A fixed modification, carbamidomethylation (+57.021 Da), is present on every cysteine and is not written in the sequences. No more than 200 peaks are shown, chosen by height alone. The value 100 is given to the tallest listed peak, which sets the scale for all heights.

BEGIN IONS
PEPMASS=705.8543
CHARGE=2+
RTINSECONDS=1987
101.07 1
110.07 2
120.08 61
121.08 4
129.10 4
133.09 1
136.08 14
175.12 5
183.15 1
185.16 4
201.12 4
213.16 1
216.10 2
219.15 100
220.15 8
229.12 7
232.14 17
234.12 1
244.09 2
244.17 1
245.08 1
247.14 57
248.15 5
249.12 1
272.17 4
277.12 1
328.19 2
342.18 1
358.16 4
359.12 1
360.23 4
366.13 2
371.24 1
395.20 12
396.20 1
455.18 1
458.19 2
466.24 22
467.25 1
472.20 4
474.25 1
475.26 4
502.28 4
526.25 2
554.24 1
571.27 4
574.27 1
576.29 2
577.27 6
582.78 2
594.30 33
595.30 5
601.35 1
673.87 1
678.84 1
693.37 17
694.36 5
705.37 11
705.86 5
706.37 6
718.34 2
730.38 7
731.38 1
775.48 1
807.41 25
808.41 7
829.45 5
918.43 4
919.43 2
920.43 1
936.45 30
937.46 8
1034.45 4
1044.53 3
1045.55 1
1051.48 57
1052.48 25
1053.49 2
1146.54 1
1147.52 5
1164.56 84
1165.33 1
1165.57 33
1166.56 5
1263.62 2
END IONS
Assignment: FVLDENVQAYGR
Confidence in the match: secure, 99%
PTMs: none
Theoretical neutral mass: 1409.6939 Da
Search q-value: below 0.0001
Residues the ladder does not order: F1-V2
Peak annotations:
immonium Q	101.07
immonium F	120.08
immonium F M+1	121.08
immonium Y	136.08
y1	175.12
internal VL-CO	185.16
internal LD-CO	201.12
internal VL	213.16
internal EN-CO	216.10
a2	219.15
a2 M+1	220.15
internal LD	229.12
y2	232.14
internal EN	244.09
internal DE	245.08
b2	247.14
b2 M+1	248.15
internal VLD	328.19
internal NVQ	342.18
internal LDE	358.16
b3	360.23
y3	395.20
internal DENV	458.19
y4	466.24
y4 M+1	467.25
internal LDEN	472.20
b4	475.26
y9++	526.25
y10-NH3++	574.27
y5-NH3	577.27
y10++	582.78
y5	594.30
y5 M+1	595.30
y6	693.37
b6	718.34
y7	807.41
y7 M+1	808.41
y8	936.45
y8 M+1	937.46
y9-NH3	1034.45
y9	1051.48
y9 M+1	1052.48
y9 M+2	1053.49
y10	1164.56
y10 M+1	1165.57
y10 M+2	1166.56

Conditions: In terms of species, the sample is from Nezara viridula. The sample: material: salivary glands; sex and stage: mature female; extract: soluble protein extract, trypsin digest. The peptides come from proteins digested with trypsin. Spectra from Q Exactive Plus.